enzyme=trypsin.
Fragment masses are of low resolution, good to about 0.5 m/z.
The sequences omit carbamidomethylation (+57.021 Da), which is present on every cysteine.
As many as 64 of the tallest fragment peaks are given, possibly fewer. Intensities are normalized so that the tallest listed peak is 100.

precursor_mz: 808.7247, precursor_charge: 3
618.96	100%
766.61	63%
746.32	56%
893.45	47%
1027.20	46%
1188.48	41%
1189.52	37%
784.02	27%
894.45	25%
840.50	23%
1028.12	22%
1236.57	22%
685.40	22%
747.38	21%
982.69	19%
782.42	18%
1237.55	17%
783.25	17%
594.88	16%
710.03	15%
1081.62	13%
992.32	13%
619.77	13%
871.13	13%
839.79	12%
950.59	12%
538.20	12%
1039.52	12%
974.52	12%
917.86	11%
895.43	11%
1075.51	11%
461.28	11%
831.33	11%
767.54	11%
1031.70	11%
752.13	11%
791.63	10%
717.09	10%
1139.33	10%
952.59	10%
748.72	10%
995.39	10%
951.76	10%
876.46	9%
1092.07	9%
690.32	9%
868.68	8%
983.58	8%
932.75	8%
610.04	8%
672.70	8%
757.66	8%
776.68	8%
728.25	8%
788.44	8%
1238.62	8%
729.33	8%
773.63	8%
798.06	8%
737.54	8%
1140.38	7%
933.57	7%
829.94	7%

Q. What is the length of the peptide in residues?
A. A total of 21 residues.

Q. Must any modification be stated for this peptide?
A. No, there is none to report.

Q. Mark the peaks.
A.
mz,ion
461.28,y4
746.32,y7 +GEV
893.45,y8 +F
992.32,y9 +V
1236.57,y11 +PF
618.96,y11++
1075.51,b9
538.20,b9++
1188.48,b10 +I
594.88,b10++
717.09,b12++ +PF
766.61,b13++ +V
839.79,b14++ +F
868.68,b15++ +G
982.69,b17++ +EV
1039.52,b18++ +N
728.25,y7-H2O
747.38,y7 13C
894.45,y8 13C
1189.52,b10 13C
1237.55,y11 13C

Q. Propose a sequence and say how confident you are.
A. EGHVYLNFDIPFVFGEVNGDR
Match probability: 0.99

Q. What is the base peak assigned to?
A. The signal at m/z 618.96 corresponds to y11++, namely the last 11 residues (PFVFGEVNGDR), charge 2+.

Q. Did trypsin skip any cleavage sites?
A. No missed cleavages.

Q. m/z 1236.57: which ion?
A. m/z 1236.57 corresponds to y11, i.e. the last 11 residues (PFVFGEVNGDR), charge 1+.

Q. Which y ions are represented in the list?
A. y4, y7, y8, y9 and y11.